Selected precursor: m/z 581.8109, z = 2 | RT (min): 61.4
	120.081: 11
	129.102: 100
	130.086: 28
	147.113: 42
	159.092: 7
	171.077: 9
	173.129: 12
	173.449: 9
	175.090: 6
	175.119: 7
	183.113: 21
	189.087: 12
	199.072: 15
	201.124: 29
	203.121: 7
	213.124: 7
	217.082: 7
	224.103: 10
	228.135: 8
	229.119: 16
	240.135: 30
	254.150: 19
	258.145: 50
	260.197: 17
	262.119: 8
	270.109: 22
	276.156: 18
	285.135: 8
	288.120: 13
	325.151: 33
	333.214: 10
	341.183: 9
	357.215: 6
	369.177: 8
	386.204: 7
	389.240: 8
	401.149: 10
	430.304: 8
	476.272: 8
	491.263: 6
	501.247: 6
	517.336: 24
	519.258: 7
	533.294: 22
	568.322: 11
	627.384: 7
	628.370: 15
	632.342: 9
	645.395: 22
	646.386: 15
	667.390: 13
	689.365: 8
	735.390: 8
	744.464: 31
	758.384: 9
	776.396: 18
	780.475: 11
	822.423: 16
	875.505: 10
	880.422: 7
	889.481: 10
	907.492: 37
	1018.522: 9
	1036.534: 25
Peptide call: ESAMVQSGILK
How sure: 99%
Alternative assignments: none in contention
PTMs: none
Chemical formula: C49H87N13O17S
Calculated mass: 1161.6064 Da
Error: +0.8 ppm
From protein: Endonuclease MutS2 (mutS2, Q8RIK8)
Location: 660-670
Measured neutral mass: 1161.607 Da
Stretches of unproven order: E1-S2, G8-I9
Assigned peaks: 147.113 (y_1+), 260.197 (y_2+), 430.304 (y_4+), 517.336 (y_5+), 645.395 (y_6+), 744.464 (y_7+), 875.505 (y_8+), 217.082 (b_2+), 288.120 (b_3+), 129.102 (y_1-H2O+), 130.086 (y_1-NH3+), 627.384 (y_6-H2O+), 628.370 (y_6-NH3+), 199.072 (b_2-H2O+), 270.109 (b_3-H2O+), 401.149 (b_4-H2O+), 189.087 (a_2+), 240.135 (int SGI-H2O), 258.145 (int SGI), 386.204 (int QSGI)

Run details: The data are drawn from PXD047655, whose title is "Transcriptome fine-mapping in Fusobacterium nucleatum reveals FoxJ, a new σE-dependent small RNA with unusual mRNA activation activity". Sample: Fusobacterium nucleatum subsp. nucleatum ATCC 23726. Sample conditions: strain: ATCC 23726; material: cells; genome: NZ_CP028109.1. Peptides were produced with trypsin as the protease. These are HCD spectra acquired on Orbitrap Fusion.